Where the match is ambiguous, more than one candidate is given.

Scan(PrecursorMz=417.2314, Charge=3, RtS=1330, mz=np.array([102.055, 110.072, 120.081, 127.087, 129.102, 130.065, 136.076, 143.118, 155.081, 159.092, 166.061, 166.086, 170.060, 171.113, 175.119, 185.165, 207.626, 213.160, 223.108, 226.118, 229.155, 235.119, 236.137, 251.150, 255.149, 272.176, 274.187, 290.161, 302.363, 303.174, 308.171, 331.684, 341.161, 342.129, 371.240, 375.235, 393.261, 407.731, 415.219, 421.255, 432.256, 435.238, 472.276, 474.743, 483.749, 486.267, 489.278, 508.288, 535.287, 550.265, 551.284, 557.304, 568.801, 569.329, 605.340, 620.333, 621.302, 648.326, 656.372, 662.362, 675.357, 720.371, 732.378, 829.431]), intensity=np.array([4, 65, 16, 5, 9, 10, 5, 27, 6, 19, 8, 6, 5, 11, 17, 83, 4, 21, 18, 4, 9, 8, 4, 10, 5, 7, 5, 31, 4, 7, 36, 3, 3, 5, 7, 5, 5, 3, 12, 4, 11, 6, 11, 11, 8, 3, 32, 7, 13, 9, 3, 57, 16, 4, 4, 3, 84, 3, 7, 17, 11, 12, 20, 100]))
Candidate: LGIHPGWGGTVR (0.99)
Modifications: none | Calculated monoisotopic mass: 1248.6727 Da | Intensity explained: 44% | Cleavages seen: 11 of 11 | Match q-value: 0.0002 | Precursor neutral mass: 1248.672 Da | Termini: one end was not made by the enzyme | Residues whose order the peaks leave open: none
Peak identities: H immonium = 110.072; a2 = 143.118; W immonium = 159.092; b2 = 171.113; y1 = 175.119; y4-H2O 2+ = 207.626; y5-H2O 2+ = 236.137; y2 = 274.187; int GIH = 308.171; int PGW = 341.161; y3 = 375.235; a4 = 393.261; y8 2+ = 415.219; b4 = 421.255; y4 = 432.256; y9-H2O 2+ = 474.743; y9 2+ = 483.749; y5 = 489.278; y11 2+ = 568.801; y6 = 675.357; y7 = 732.378; y8 = 829.431

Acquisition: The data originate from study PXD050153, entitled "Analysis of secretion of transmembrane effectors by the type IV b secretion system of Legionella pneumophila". The specimen is from Legionella pneumophila. Proteolysis: trypsin. Instrument used: Q Exactive. Fragmentation used: HCD.